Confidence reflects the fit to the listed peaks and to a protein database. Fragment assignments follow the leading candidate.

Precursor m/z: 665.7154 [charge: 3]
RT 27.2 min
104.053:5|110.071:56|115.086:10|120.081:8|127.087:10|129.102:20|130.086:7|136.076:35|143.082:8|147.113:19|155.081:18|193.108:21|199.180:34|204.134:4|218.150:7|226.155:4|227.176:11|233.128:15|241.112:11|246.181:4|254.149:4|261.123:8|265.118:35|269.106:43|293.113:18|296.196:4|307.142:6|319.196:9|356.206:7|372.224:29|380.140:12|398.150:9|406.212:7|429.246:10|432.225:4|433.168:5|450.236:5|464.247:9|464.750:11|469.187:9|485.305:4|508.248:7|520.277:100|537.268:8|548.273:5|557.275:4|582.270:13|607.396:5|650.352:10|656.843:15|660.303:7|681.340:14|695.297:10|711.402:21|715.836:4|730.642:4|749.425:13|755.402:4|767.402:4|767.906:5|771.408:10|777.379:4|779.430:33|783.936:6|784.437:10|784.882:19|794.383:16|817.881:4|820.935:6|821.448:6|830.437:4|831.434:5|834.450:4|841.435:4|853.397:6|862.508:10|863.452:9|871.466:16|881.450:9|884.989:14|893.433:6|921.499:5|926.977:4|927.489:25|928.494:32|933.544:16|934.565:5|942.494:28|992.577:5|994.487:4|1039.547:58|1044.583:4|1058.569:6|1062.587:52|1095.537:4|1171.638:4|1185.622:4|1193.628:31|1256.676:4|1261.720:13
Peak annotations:
m/z 147.11: y(1)
m/z 204.13: y(2)
m/z 372.22: y(4)
m/z 485.31: y(5)
m/z 711.40: y(7)
m/z 356.21: y(7) 2+
m/z 992.58: y(10)
m/z 1261.72: y(13)
m/z 783.94: y(16) 2+
m/z 834.45: y(17) 2+
m/z 884.99: y(18) 2+
m/z 227.18: b(2)
m/z 1171.64: b(12)
m/z 129.10: y(1)-H2O
m/z 130.09: y(1)-NH3
m/z 199.18: a(2)
m/z 110.07: H immonium
m/z 784.44: y(16) 2+ M+1
Likeliest peptide: IITTPAHPATPALPEIPAGK (99%)
Modified residues: none
Chemical formula: C92H151N23O26
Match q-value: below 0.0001
Protein match: Vitamin B12-dependent ribonucleotide reductase (Amuc_1970, B2UNR7)
Position in protein: 1119-1138
Protein's organism: Akkermansia muciniphila
Measured neutral mass: 1994.124 Da
Stretches of unproven order: P5-H7, P8-T10, P11-A12, P14-E15, P17-A18

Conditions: Species of origin: Akkermansia muciniphila ATCC BAA-835. Sample details: strain: MucT (ATCC BAA-835); material: cells; medium: basal medium; treatment: vehicle control; time: 12 h. Digestion enzyme: trypsin. For these measurements the instrument was Orbitrap Exploris 480 and fragmentation was done by HCD.